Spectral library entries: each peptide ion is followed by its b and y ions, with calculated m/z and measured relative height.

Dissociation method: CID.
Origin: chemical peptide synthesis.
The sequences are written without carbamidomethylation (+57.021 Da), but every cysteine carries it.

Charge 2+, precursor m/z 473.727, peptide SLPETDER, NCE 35
BEGIN PEAKS
m/z=201.123; ab=500; assignment=b2
m/z=304.162; ab=200; assignment=y2
m/z=373.669; ab=10000; assignment=y6(2+)
m/z=746.332; ab=1801; assignment=y6
END PEAKS

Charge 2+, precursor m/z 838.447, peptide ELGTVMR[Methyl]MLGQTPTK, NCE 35
BEGIN PEAKS
m/z=243.134; ab=200; assignment=b2
m/z=248.160; ab=300; assignment=y2
m/z=300.155; ab=300; assignment=b3
m/z=345.213; ab=4800; assignment=y3
m/z=401.203; ab=200; assignment=b4
m/z=446.261; ab=2000; assignment=y4
m/z=466.738; ab=400; assignment=b8(2+)
m/z=500.271; ab=600; assignment=b5
m/z=523.280; ab=1000; assignment=b9(2+)
m/z=551.791; ab=200; assignment=b10(2+)
m/z=574.320; ab=2100; assignment=y5
m/z=588.815; ab=700; assignment=y10(2+)
m/z=615.820; ab=700; assignment=b11(2+)
m/z=631.341; ab=2800; assignment=y6
m/z=638.349; ab=800; assignment=y11(2+)
m/z=666.344; ab=700; assignment=b12(2+)
m/z=688.873; ab=500; assignment=y12(2+)
m/z=714.871; ab=1300; assignment=b13(2+)
m/z=717.384; ab=1300; assignment=y13(2+)
m/z=744.425; ab=1400; assignment=y7
m/z=765.394; ab=2500; assignment=b14(2+)
m/z=773.926; ab=8501; assignment=y14(2+)
m/z=801.429; ab=4099; assignment=b7
m/z=875.466; ab=800; assignment=y8
m/z=932.469; ab=2200; assignment=b8
m/z=1045.582; ab=4600; assignment=y9
m/z=1102.575; ab=1500; assignment=b10
m/z=1176.623; ab=800; assignment=y10
m/z=1230.633; ab=4600; assignment=b11
m/z=1275.691; ab=100; assignment=y11
m/z=1331.681; ab=10000; assignment=b12
m/z=1428.734; ab=100; assignment=b13
m/z=1433.760; ab=100; assignment=y13
m/z=1529.781; ab=900; assignment=b14
END PEAKS

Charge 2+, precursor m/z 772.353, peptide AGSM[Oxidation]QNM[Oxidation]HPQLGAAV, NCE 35
BEGIN PEAKS
m/z=317.182; ab=200; assignment=y4
m/z=363.133; ab=300; assignment=b4
m/z=430.266; ab=700; assignment=y5
m/z=491.192; ab=400; assignment=b5
m/z=493.695; ab=100; assignment=b9(2+)
m/z=527.261; ab=100; assignment=y10(2+)
m/z=557.724; ab=600; assignment=b10(2+)
m/z=558.325; ab=300; assignment=y6
m/z=591.290; ab=200; assignment=y11(2+)
m/z=605.235; ab=2400; assignment=b6
m/z=614.266; ab=3899; assignment=b11(2+)
m/z=642.777; ab=2500; assignment=b12(2+)
m/z=655.377; ab=4500; assignment=y7
m/z=664.808; ab=1600; assignment=y12(2+)
m/z=678.295; ab=7598; assignment=b13(2+)
m/z=708.324; ab=1100; assignment=y13(2+)
m/z=713.814; ab=10000; assignment=b14(2+)
m/z=736.835; ab=500; assignment=y14(2+)
m/z=752.270; ab=500; assignment=b7
m/z=792.436; ab=1000; assignment=y8
m/z=889.329; ab=2900; assignment=b8
m/z=939.472; ab=900; assignment=y9
m/z=986.382; ab=200; assignment=b9
m/z=1053.515; ab=1600; assignment=y10
m/z=1114.440; ab=2100; assignment=b10
m/z=1181.573; ab=500; assignment=y11
m/z=1227.525; ab=1700; assignment=b11
m/z=1284.546; ab=200; assignment=b12
m/z=1355.583; ab=200; assignment=b13
END PEAKS

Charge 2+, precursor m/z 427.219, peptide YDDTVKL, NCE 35
BEGIN PEAKS
m/z=132.102; ab=1000; assignment=y1
m/z=260.197; ab=1700; assignment=y2
m/z=279.098; ab=5098; assignment=b2
m/z=359.265; ab=1000; assignment=y3
m/z=361.671; ab=1200; assignment=b6(2+)
m/z=394.124; ab=1500; assignment=b3
m/z=460.313; ab=1500; assignment=y4
m/z=495.172; ab=600; assignment=b4
m/z=575.340; ab=10000; assignment=y5
m/z=594.241; ab=2500; assignment=b5
m/z=690.367; ab=3301; assignment=y6
m/z=722.336; ab=1500; assignment=b6
END PEAKS

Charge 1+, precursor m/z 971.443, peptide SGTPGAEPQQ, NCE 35
BEGIN PEAKS
m/z=372.188; ab=3501; assignment=y3
m/z=501.230; ab=200; assignment=y4
m/z=572.267; ab=100; assignment=y5
m/z=600.262; ab=1200; assignment=b7
m/z=629.289; ab=100; assignment=y6
m/z=697.315; ab=100; assignment=b8
m/z=726.342; ab=10000; assignment=y7
m/z=825.374; ab=1100; assignment=b9
m/z=827.389; ab=500; assignment=y8
END PEAKS

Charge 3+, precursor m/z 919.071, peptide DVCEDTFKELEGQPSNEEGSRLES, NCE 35
BEGIN PEAKS
m/z=348.177; ab=200; assignment=y3
m/z=375.133; ab=300; assignment=b3
m/z=498.211; ab=100; assignment=b8(2+)
m/z=504.278; ab=800; assignment=y4
m/z=510.733; ab=100; assignment=y9(2+)
m/z=554.249; ab=200; assignment=y10(2+)
m/z=562.732; ab=400; assignment=b9(2+)
m/z=591.310; ab=400; assignment=y5
m/z=602.776; ab=7798; assignment=y11(2+)
m/z=619.203; ab=900; assignment=b5
m/z=648.331; ab=1300; assignment=y6
m/z=666.805; ab=1300; assignment=y12(2+)
m/z=683.795; ab=2000; assignment=b11(2+)
m/z=695.316; ab=2400; assignment=y13(2+)
m/z=712.306; ab=800; assignment=b12(2+)
m/z=720.250; ab=900; assignment=b6
m/z=759.837; ab=1000; assignment=y14(2+)
m/z=776.335; ab=6299; assignment=b13(2+)
m/z=777.374; ab=2200; assignment=y7
m/z=816.379; ab=600; assignment=y15(2+)
m/z=824.862; ab=500; assignment=b14(2+)
m/z=867.319; ab=1899; assignment=b7
m/z=868.378; ab=1200; assignment=b15(2+)
m/z=880.900; ab=700; assignment=y16(2+)
m/z=906.416; ab=500; assignment=y8
m/z=944.948; ab=500; assignment=y17(2+)
m/z=989.920; ab=1100; assignment=b17(2+)
m/z=995.414; ab=400; assignment=b8
m/z=1018.482; ab=200; assignment=y18(2+)
m/z=1020.459; ab=1000; assignment=y9
m/z=1054.442; ab=600; assignment=b18(2+)
m/z=1069.006; ab=400; assignment=y19(2+)
m/z=1082.952; ab=500; assignment=b19(2+)
m/z=1107.491; ab=500; assignment=y10
m/z=1124.456; ab=1100; assignment=b9
m/z=1126.519; ab=1300; assignment=y20(2+)
m/z=1191.041; ab=1200; assignment=y21(2+)
m/z=1204.544; ab=10000; assignment=y11
m/z=1237.541; ab=1600; assignment=b10
m/z=1261.061; ab=2500; assignment=b22(2+)
m/z=1271.056; ab=1700; assignment=y22(2+)
m/z=1320.590; ab=100; assignment=y23(2+)
m/z=1325.582; ab=600; assignment=b23(2+)
m/z=1332.603; ab=300; assignment=y12
m/z=1366.583; ab=1899; assignment=b11
m/z=1389.624; ab=600; assignment=y13
m/z=1423.605; ab=500; assignment=b12
m/z=1518.667; ab=200; assignment=y14
m/z=1551.663; ab=2900; assignment=b13
END PEAKS

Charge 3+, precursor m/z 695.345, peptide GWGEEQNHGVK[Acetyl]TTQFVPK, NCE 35
BEGIN PEAKS
m/z=244.166; ab=1100; assignment=y2
m/z=430.172; ab=200; assignment=b4
m/z=490.302; ab=100; assignment=y4
m/z=495.785; ab=400; assignment=y8(2+)
m/z=547.736; ab=400; assignment=b10(2+)
m/z=559.215; ab=200; assignment=b5
m/z=573.830; ab=100; assignment=y10(2+)
m/z=618.361; ab=300; assignment=y5
m/z=632.789; ab=600; assignment=b11(2+)
m/z=642.359; ab=200; assignment=y11(2+)
m/z=683.313; ab=1400; assignment=b12(2+)
m/z=687.273; ab=200; assignment=b6
m/z=719.409; ab=400; assignment=y6
m/z=733.837; ab=100; assignment=b13(2+)
m/z=763.410; ab=500; assignment=y13(2+)
m/z=820.456; ab=700; assignment=y7
m/z=827.931; ab=1200; assignment=y14(2+)
m/z=871.400; ab=300; assignment=b15(2+)
m/z=892.452; ab=700; assignment=y15(2+)
m/z=920.934; ab=10000; assignment=b16(2+)
m/z=969.461; ab=100; assignment=b17(2+)
m/z=990.562; ab=700; assignment=y8
m/z=1094.465; ab=300; assignment=b10
END PEAKS

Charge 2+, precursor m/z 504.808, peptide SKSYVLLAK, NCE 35
BEGIN PEAKS
m/z=216.134; ab=1801; assignment=b2
m/z=218.150; ab=200; assignment=y2
m/z=303.166; ab=300; assignment=b3
m/z=331.234; ab=400; assignment=y3
m/z=339.695; ab=200; assignment=b6(2+)
m/z=431.755; ab=400; assignment=b8(2+)
m/z=444.318; ab=600; assignment=y4
m/z=461.292; ab=800; assignment=y8(2+)
m/z=466.230; ab=300; assignment=b4
m/z=543.386; ab=800; assignment=y5
m/z=565.298; ab=300; assignment=b5
m/z=678.382; ab=400; assignment=b6
m/z=706.450; ab=2300; assignment=y6
m/z=791.466; ab=400; assignment=b7
m/z=793.482; ab=10000; assignment=y7
m/z=862.503; ab=800; assignment=b8
END PEAKS

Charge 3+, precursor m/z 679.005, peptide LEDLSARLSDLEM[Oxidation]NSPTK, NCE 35
BEGIN PEAKS
m/z=243.134; ab=800; assignment=b2
m/z=345.213; ab=400; assignment=y3
m/z=358.161; ab=700; assignment=b3
m/z=432.245; ab=300; assignment=y4
m/z=468.229; ab=200; assignment=y8(2+)
m/z=471.245; ab=300; assignment=b4
m/z=493.269; ab=300; assignment=b9(2+)
m/z=525.742; ab=100; assignment=y9(2+)
m/z=546.288; ab=200; assignment=y5
m/z=550.783; ab=300; assignment=b10(2+)
m/z=558.277; ab=100; assignment=b5
m/z=607.325; ab=400; assignment=b11(2+)
m/z=629.314; ab=100; assignment=b6
m/z=671.846; ab=100; assignment=b12(2+)
m/z=693.324; ab=500; assignment=y6
m/z=703.851; ab=200; assignment=y12(2+)
m/z=739.369; ab=800; assignment=y13(2+)
m/z=745.364; ab=200; assignment=b13(2+)
m/z=782.885; ab=2900; assignment=y14(2+)
m/z=785.415; ab=100; assignment=b7
m/z=802.385; ab=300; assignment=b14(2+)
m/z=822.366; ab=700; assignment=y7
m/z=839.427; ab=1500; assignment=y15(2+)
m/z=845.901; ab=500; assignment=b15(2+)
m/z=896.941; ab=10000; assignment=y16(2+)
m/z=898.499; ab=100; assignment=b8
m/z=935.450; ab=300; assignment=y8
m/z=944.951; ab=300; assignment=b17(2+)
m/z=961.462; ab=600; assignment=y17(2+)
m/z=985.531; ab=200; assignment=b9
m/z=1050.477; ab=400; assignment=y9
m/z=1100.558; ab=300; assignment=b10
m/z=1213.642; ab=100; assignment=b11
END PEAKS